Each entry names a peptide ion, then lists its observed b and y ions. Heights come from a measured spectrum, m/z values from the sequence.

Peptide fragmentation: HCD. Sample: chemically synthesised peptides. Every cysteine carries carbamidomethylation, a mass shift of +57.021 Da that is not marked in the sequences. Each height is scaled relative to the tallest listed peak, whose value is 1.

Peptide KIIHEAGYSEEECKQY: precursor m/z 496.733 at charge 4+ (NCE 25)
182.081 <1.00>(y1+) 299.636 <0.03>(y4++) 310.140 <0.05>(y2+) 355.270 <0.05>(b3+) 364.158 <0.04>(y5++)
375.219 <0.02>(b7++) 428.679 <0.04>(y6++) 438.235 <0.05>(y3+) 456.751 <0.29>(b8++) 492.329 <0.04>(b4+)
500.267 <0.44>(b9++) 564.788 <0.60>(b10++) 598.265 <0.37>(y4+) 601.617 <0.13>(b15+++) 629.309 <0.35>(b11++)
693.830 <0.08>(b12++) 727.308 <0.17>(y5+) 837.893 <0.18>(b14++) 856.351 <0.05>(y6+) 912.494 <0.05>(b8+)

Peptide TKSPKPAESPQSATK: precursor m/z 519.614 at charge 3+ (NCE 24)
147.113 <0.01>(y1+) 230.150 <0.20>(b2+) 248.160 <0.01>(y2+) 316.174 <0.05>(y6++) 317.182 <0.05>(b3+)
355.713 <0.02>(b7++) 359.690 <0.03>(y7++) 420.235 <0.03>(b8++) 463.751 <0.04>(b9++) 508.256 <0.09>(y10++)
542.330 <0.02>(b5+) 572.304 <0.08>(y11++) 620.830 <0.14>(y12++) 631.341 <0.08>(y6+) 655.341 <0.06>(b13++)
664.346 <1.00>(y13++) 705.865 <0.01>(b14++) 718.373 <0.04>(y7+) 728.394 <0.01>(y14++) 847.416 <0.02>(y8+)
926.494 <0.02>(b9+) 1015.505 <0.07>(y10+)

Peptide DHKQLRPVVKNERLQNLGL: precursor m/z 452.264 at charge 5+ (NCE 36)
132.102 <0.77>(y1+) 189.123 <0.33>(y2+) 253.093 <0.75>(b2+) 381.188 <0.08>(b3+) 389.720 <0.08>(b6++)
401.244 <0.02>(b10+++) 439.258 <0.04>(b11+++) 487.780 <0.22>(b8++) 509.247 <0.03>(b4+) 534.306 <0.05>(b13+++)
537.314 <0.18>(b9++) 572.001 <0.06>(b14+++) 601.362 <0.07>(b10++) 614.687 <0.86>(b15+++) 652.701 <1.00>(b16+++)
921.526 <0.04>(b15++)

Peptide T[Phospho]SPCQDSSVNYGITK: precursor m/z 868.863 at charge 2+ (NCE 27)
147.113 <0.02>(y1+) 248.160 <0.10>(y2+) 361.245 <0.02>(y3+) 418.266 <0.07>(y4+) 581.329 <0.05>(y5+)
686.314 <0.03>(y12++) 695.372 <0.08>(y6+) 734.840 <1.00>(y13++) 778.357 <0.19>(y14++) 794.441 <0.04>(y7+)
881.473 <0.06>(y8+) 968.505 <0.10>(y9+) 1083.532 <0.10>(y10+) 1211.590 <0.10>(y11+) 1371.621 <0.21>(y12+)
1468.674 <0.05>(y13+) 1555.706 <0.02>(y14+)

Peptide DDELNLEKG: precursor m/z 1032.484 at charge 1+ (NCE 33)
204.134 <0.28>(y2+) 231.061 <0.29>(b2+) 333.177 <0.12>(y3+) 360.104 <1.00>(b3+) 446.261 <0.17>(y4+)
473.188 <0.39>(b4+) 560.304 <0.18>(y5+) 587.231 <0.36>(b5+) 673.388 <0.06>(y6+) 700.315 <0.28>(b6+)
802.430 <0.06>(y7+) 829.357 <0.04>(b7+) 917.457 <0.02>(y8+)

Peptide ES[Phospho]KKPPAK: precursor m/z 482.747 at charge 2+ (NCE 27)
147.113 <0.40>(y1+) 218.150 <0.10>(y2+) 315.203 <0.15>(y3+) 334.726 <0.13>(y6++) 412.255 <1.00>(y4+)
418.225 <0.14>(y7++) 540.350 <0.30>(y5+) 668.445 <0.09>(y6+)

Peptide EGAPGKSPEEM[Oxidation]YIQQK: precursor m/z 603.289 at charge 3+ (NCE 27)
147.113 <0.04>(y1+) 187.071 <0.17>(b2+) 258.108 <0.10>(b3+) 275.171 <0.05>(y2+) 340.192 <0.02>(y5++)
403.230 <0.09>(y3+) 413.710 <0.05>(y6++) 478.231 <0.02>(y7++) 516.314 <0.14>(y4+) 591.279 <0.06>(y9++)
634.795 <0.04>(y10++) 679.377 <0.20>(y5+) 698.842 <0.04>(y11++) 703.319 <0.02>(b13++) 727.353 <0.22>(y12++)
775.880 <1.00>(y13++) 811.398 <0.04>(y14++) 826.413 <0.10>(y6+) 839.909 <0.03>(y15++) 853.405 <0.01>(b9+)
955.455 <0.06>(y7+) 1084.498 <0.01>(y8+) 1181.551 <0.06>(y9+) 1268.583 <0.03>(y10+)

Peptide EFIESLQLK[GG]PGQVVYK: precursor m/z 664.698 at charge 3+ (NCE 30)
147.113 <0.05>(y1+) 277.118 <0.13>(b2+) 310.176 <0.08>(y2+) 390.202 <0.02>(b3+) 395.727 <0.16>(y7++)
409.245 <0.05>(y3+) 508.313 <0.04>(y4+) 516.795 <0.13>(y8++) 519.245 <0.01>(b4+) 573.338 <0.04>(y9++)
606.277 <0.01>(b5+) 637.367 <0.03>(y10++) 693.393 <0.06>(y6+) 693.909 <0.03>(y11++) 719.361 <0.01>(b6+)
737.425 <0.05>(y12++) 790.446 <1.00>(y7+) 801.946 <0.06>(y13++) 847.420 <0.02>(b7+) 858.488 <0.05>(y14++)
960.504 <0.02>(b8+) 1032.584 <0.09>(y8+) 1145.668 <0.05>(y9+) 1273.726 <0.02>(y10+)

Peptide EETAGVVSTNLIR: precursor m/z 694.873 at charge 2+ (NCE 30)
175.119 <0.16>(y1+) 259.092 <0.32>(b2+) 288.203 <0.07>(y2+) 360.140 <0.16>(b3+) 401.287 <0.03>(y3+)
401.743 <0.01>(y7++) 431.177 <0.03>(b4+) 488.199 <0.09>(b5+) 515.330 <0.06>(y4+) 587.267 <0.07>(b6+)
616.378 <0.13>(y5+) 703.410 <0.68>(y6+) 802.478 <1.00>(y7+) 901.547 <0.18>(y8+) 958.568 <0.57>(y9+)
1029.605 <0.21>(y10+) 1130.653 <0.14>(y11+)

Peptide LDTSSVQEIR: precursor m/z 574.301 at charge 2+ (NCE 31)
175.119 <0.29>(y1+) 229.118 <0.85>(b2+) 288.203 <0.29>(y2+) 330.166 <0.21>(b3+) 366.206 <0.04>(y6++)
409.722 <0.02>(y7++) 417.246 <0.23>(y3+) 460.246 <0.10>(y8++) 545.304 <0.67>(y4+) 644.373 <0.48>(y5+)
731.405 <0.88>(y6+) 818.437 <0.81>(y7+) 919.484 <1.00>(y8+) 1034.511 <0.52>(y9+)

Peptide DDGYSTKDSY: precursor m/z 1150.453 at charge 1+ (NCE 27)
231.061 <0.03>(b2+) 288.083 <0.17>(b3+) 451.146 <0.20>(b4+) 512.235 <0.71>(y4+) 538.178 <0.13>(b5+)
613.283 <0.47>(y5+) 639.226 <0.11>(b6+) 700.315 <0.49>(y6+) 767.321 <0.15>(b7+) 863.378 <0.07>(y7+)
882.348 <1.00>(b8+) 920.400 <0.52>(y8+) 969.380 <0.57>(b9+) 1035.427 <0.23>(y9+)

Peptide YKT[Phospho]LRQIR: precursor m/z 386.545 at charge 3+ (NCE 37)
175.119 <0.72>(y1+) 286.685 <0.11>(y4++) 288.203 <0.18>(y2+) 292.166 <0.06>(b2+) 343.227 <1.00>(y5++)
416.262 <0.37>(y3+) 572.363 <0.07>(y4+) 685.447 <0.14>(y5+)

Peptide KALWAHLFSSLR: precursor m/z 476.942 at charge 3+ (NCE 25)
175.119 <0.05>(y1+) 200.139 <0.04>(b2+) 288.203 <0.01>(y2+) 305.171 <0.01>(y5++) 313.223 <0.02>(b3+)
354.203 <0.44>(b6++) 361.713 <0.05>(y6++) 375.235 <0.05>(y3+) 410.745 <0.21>(b7++) 430.243 <0.22>(y7++)
462.267 <0.40>(y4+) 465.761 <0.14>(y8++) 484.279 <0.07>(b8++) 499.303 <0.02>(b4+) 527.795 <0.02>(b9++)
558.801 <0.28>(y9++) 570.340 <0.13>(b5+) 609.336 <0.85>(y5+) 615.343 <0.56>(y10++) 650.862 <1.00>(y11++)
707.399 <0.25>(b6+) 722.420 <0.37>(y6+) 820.483 <0.02>(b7+) 859.478 <0.09>(y7+) 930.516 <0.07>(y8+)
1116.595 <0.01>(y9+)

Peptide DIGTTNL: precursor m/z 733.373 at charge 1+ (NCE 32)
229.118 <1.00>(b2+) 246.145 <0.58>(y2+) 286.140 <0.64>(b3+) 347.193 <0.44>(y3+) 387.187 <0.33>(b4+)
448.240 <0.08>(y4+) 488.235 <0.23>(b5+) 602.278 <0.09>(b6+)